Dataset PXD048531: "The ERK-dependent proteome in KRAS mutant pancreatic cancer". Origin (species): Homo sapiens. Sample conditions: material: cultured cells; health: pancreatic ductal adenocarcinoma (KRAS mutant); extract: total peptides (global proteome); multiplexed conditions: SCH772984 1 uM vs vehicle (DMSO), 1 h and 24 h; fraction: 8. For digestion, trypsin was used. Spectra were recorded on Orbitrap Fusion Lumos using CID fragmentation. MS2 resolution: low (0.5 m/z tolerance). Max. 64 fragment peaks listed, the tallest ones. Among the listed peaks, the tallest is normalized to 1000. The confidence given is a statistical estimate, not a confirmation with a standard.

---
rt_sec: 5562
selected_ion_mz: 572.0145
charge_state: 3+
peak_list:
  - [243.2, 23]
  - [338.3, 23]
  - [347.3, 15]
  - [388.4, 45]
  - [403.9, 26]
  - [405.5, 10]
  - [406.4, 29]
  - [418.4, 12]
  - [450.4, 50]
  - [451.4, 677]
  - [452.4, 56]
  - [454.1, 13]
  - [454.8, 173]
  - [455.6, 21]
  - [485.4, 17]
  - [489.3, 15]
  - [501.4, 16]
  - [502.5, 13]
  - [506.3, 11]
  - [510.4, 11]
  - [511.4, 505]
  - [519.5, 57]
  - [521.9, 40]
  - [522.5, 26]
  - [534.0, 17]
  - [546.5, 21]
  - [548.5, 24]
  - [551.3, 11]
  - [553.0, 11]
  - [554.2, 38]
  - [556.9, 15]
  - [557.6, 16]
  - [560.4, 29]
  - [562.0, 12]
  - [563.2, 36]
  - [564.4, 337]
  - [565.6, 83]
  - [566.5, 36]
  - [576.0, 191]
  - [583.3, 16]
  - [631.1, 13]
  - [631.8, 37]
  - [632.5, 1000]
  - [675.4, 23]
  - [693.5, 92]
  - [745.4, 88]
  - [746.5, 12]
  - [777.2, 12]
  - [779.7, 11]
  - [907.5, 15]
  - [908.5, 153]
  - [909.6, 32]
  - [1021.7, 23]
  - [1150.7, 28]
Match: (tmtpro)-M(ox)ELITILEK(tmtpro)
Confidence: moderate
Lower-ranked matches: (tmtpro)-M(ox)ELITIELK(tmtpro) (very weak)
Fragment assignments (first sequence):
403.9  y4^2
451.4  y1
631.8  y8^2
675.4  y3-H2O
693.5  y3
908.5  b5
909.6  b5 iso1
1021.7  b6